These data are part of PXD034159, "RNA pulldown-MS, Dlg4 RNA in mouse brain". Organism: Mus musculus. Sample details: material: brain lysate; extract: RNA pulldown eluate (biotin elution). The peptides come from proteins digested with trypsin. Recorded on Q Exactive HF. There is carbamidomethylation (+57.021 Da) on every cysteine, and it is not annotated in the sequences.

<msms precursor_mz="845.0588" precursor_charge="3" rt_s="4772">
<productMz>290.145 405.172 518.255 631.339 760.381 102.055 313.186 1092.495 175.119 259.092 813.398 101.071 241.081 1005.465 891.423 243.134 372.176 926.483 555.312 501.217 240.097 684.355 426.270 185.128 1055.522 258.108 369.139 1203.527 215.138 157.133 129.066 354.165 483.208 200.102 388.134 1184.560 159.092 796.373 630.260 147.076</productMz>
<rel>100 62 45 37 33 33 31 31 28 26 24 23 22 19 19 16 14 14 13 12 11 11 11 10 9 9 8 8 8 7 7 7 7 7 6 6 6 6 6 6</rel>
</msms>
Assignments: y1+ = 175.119 | y2+ = 290.145 | y3+ = 405.172 | y4+ = 518.255 | y5+ = 631.339 | y6+ = 760.381 | y7+ = 891.423 | y8+ = 1005.465 | y9+ = 1092.495 | b2+ = 185.128 | b3+ = 313.186 | b4+ = 426.270 | b5+ = 555.312 | b6+ = 684.355 | b7+ = 813.398 | b8+ = 926.483 | b9+ = 1055.522 | b10+ = 1184.560 | y10-NH3+ = 1203.527 | b7-NH3+ = 796.373 | a2+ = 157.133 | int. AQ = 200.102 | int. LE-CO = 215.138 | int. EQ-H2O = 240.097 | int. EE-H2O = 241.081 | int. LE = 243.134 | int. EQ = 258.108 | int. EE = 259.092 | int. LEE-H2O = 354.165 | int. LEE = 372.176 | int. EEE = 388.134 | int. LEEE = 501.217 | imm. Q = 101.071 | imm. E = 102.055
Ranking:
  IAQLEEELEEEQSNMELLN[Deamidated]DR: almost certain
Mods: deamidation on N19; Mass error: +0.3 ppm; Matched intensity: 95%; Organism: Mus musculus; Observed mass: 2532.155 Da; Order taken from the database: I1-A2, E11-Q12